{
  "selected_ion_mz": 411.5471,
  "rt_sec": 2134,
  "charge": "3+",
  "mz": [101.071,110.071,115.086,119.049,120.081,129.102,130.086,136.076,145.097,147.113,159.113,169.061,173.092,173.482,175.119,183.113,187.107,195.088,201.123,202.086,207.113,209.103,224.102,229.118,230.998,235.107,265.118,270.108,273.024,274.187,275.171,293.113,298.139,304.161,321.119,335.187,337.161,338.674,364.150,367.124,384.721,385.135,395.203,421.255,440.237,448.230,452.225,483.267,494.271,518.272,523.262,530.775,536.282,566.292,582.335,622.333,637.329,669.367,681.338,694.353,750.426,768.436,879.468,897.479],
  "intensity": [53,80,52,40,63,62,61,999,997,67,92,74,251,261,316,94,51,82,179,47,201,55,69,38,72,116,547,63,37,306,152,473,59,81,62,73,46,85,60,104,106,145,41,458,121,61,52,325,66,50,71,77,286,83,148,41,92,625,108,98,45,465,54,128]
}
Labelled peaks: 136.076 imm(Y), 145.097 a2, 669.367 y7, 265.118 internal-YE-CO, 293.113 internal-YE, 768.436 y8, 483.267 y5, 173.092 b2, 207.113 internal-AY-CO, 201.123 y2-NH3, 275.171 y3, 582.335 y6, 897.479 y9, 440.237 y9-H2O²⁺, 235.107 internal-AY, 384.721 y8²⁺, 159.113 internal-VS-CO, 566.292 y11²⁺, 195.088 internal-HG, 110.071 imm(H), 530.775 y10²⁺, 335.187 y7²⁺, 147.113 y1, 129.102 y1-H2O, 130.086 y1-NH3, 364.150 internal-AYE, 209.103 internal-AH, 879.468 y9-H2O, 187.107 internal-VS, 337.161 internal-AHGA, 750.426 y8-H2O, 395.203 y4-NH3, 229.118 internal-EV
Best hit: TAYEVSVAHGAK
Chance of being right: 0.99
Alternatives: none found
Mods: none | Mass error: -0.2 ppm | Explained intensity: 67% | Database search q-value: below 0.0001
Looks chimeric with: EGTDFVR (2+), giving 175.119 y1, 274.187 y2, 421.255 y3, 536.282 y4, 637.329 y5, 694.353 y6

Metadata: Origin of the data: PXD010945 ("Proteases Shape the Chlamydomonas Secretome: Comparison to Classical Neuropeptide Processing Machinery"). The sample was obtained from Chlamydomonas reinhardtii. Digestion protease: trypsin. Instrument: Orbitrap Fusion (fragmentation by HCD).